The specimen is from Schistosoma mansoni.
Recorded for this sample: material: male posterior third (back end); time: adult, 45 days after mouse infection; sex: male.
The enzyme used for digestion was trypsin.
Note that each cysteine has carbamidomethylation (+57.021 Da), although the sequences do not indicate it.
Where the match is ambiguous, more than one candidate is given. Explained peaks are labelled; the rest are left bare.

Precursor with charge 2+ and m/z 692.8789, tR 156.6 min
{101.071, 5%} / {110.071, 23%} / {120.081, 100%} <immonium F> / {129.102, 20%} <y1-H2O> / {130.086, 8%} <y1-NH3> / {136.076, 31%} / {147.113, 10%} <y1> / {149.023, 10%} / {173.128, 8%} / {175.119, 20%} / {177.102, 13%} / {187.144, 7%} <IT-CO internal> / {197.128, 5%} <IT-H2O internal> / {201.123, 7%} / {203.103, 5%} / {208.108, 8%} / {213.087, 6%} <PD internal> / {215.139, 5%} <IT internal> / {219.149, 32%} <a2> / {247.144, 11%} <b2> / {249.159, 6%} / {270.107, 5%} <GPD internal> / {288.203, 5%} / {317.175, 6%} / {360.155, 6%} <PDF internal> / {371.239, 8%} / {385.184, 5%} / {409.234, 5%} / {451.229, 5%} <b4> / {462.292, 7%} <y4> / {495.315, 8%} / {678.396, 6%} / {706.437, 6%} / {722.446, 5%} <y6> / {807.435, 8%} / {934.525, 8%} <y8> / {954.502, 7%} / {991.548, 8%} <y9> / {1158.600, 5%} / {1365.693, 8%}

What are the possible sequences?
VFFGPDFITITK (confidence 99%)
Probably co-isolated: QPGFFEYLLNR/2 at m/z 692.36, with y1 (175.119); y5 (678.396); y6 (807.435); y7 (954.502); y9 (1158.600)